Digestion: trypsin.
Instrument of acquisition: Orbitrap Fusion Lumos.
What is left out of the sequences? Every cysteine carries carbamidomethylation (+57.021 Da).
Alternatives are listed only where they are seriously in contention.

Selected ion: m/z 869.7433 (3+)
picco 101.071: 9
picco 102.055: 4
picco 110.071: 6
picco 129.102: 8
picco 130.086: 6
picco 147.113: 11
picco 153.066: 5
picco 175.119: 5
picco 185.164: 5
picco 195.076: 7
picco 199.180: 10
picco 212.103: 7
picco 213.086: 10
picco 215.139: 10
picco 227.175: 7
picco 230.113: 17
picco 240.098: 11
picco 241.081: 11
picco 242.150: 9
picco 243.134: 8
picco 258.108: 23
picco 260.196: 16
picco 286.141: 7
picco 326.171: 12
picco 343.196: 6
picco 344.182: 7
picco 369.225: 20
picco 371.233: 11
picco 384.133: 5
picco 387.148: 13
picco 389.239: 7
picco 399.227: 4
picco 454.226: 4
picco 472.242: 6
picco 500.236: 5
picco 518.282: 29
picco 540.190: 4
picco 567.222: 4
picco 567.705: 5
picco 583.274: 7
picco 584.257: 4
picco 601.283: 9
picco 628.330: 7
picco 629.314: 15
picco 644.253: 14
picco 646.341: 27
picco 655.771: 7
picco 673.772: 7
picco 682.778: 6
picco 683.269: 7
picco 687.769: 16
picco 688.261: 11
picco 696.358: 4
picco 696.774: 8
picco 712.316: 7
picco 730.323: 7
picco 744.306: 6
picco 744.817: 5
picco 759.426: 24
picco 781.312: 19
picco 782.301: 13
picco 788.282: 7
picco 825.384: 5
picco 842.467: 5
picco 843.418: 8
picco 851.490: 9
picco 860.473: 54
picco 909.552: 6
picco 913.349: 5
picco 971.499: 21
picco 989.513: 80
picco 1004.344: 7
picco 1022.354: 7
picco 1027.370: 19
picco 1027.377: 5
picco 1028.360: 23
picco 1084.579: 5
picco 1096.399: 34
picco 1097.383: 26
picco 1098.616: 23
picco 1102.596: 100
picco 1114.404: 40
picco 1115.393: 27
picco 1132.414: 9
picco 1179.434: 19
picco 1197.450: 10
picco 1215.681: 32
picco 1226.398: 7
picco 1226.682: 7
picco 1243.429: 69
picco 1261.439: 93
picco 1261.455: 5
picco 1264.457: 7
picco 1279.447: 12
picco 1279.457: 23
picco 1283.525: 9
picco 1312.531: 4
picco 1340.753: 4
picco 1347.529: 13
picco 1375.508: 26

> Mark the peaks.
101.071 = a1; 102.055 = imm E; 110.071 = imm H; 129.102 = y1-H2O; 130.086 = y1-NH3; 147.113 = y1; 199.180 = int LL-CO; 215.139 = int TL; 227.175 = int LL; 230.113 = a2; 240.098 = b2-H2O; 241.081 = b2-NH3; 242.150 = int LQ; 243.134 = int LE; 258.108 = b2; 260.196 = y2; 326.171 = int LET-H2O; 343.196 = int TLQ; 344.182 = int LET; 384.133 = int DHM; 387.148 = int QEE; 389.239 = y3; 472.242 = int ETLQ; 500.236 = int LQEE; 518.282 = y4; 628.330 = y5-H2O; 629.314 = y5-NH3; 644.253 = b6-H2O; 646.341 = y5; 687.769 = b12-H2O(2+); 688.261 = b12-NH3(2+); 696.774 = b12(2+); 744.306 = b13-H2O(2+); 759.426 = y6; 781.312 = b7-H2O; 782.301 = b7-NH3; 842.467 = y7-H2O; 860.473 = y7; 971.499 = y8-H2O; 989.513 = y8; 1027.377 = b9-H2O; 1028.360 = b9-NH3; 1084.579 = y9-H2O; 1102.596 = y9; 1114.404 = b10-H2O; 1115.393 = b10-NH3; 1132.414 = b10; 1215.681 = y10; 1261.439 = b11-H2O; 1279.457 = b11; 1375.508 = b12-NH3

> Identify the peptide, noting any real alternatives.
#1 QESTTDHMDSM(ox)LLLETLQEELK - high, 99%